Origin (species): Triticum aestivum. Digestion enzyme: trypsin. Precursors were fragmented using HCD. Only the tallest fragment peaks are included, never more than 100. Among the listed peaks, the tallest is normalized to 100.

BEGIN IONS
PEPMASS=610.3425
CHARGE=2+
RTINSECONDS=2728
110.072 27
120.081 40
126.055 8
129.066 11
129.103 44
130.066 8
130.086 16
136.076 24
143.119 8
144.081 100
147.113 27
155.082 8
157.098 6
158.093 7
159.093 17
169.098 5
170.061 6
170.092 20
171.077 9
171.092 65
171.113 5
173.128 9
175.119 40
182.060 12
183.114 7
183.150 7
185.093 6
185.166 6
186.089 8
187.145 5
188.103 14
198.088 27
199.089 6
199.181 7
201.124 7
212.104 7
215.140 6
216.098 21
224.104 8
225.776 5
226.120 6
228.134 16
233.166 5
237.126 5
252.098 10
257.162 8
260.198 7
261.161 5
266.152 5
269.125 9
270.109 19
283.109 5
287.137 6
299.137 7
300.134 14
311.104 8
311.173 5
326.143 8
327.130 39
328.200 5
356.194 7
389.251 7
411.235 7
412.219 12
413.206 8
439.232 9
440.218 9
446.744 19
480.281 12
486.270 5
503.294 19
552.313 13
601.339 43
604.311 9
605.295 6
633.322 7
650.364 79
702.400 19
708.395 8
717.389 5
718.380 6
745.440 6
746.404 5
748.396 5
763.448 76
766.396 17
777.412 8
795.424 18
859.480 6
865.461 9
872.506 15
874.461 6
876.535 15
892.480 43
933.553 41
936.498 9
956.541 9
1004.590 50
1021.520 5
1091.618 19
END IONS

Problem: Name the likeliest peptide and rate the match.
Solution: QSAGLIFNTLR [99%]

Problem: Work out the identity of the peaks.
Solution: {"y(1)": 175.12, "y(3)": 389.25, "y(4)": 503.29, "y(5)": 650.36, "y(6)": 763.45, "y(7)": 876.54, "y(8)": 933.55, "y(9)": 1004.59, "y(10)": 1091.62, "b(2)": 216.10, "b(3)": 287.14, "b(7)": 717.39, "y(1)-NH3": 158.09, "y(4)-NH3": 486.27, "y(6)-H2O": 745.44, "b(2)-H2O": 198.09, "b(3)-H2O": 269.13, "b(3)-NH3": 270.11, "b(4)-H2O": 326.14, "b(4)-NH3": 327.13, "b(5)-H2O": 439.23, "b(5)-NH3": 440.22, "b(6)-H2O": 552.31, "a(2)": 188.10, "prec-H2O²⁺": 601.34, "internal AG": 129.07, "internal GL-CO": 143.12, "internal GL": 171.11, "internal TL-CO": 187.15, "internal TL": 215.14, "internal IF-CO": 233.17, "internal IF": 261.16, "imm F": 120.08}

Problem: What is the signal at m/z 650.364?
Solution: The annotation at m/z 650.364 is y(5), which stands for the last 5 residues (FNTLR), charge 1+.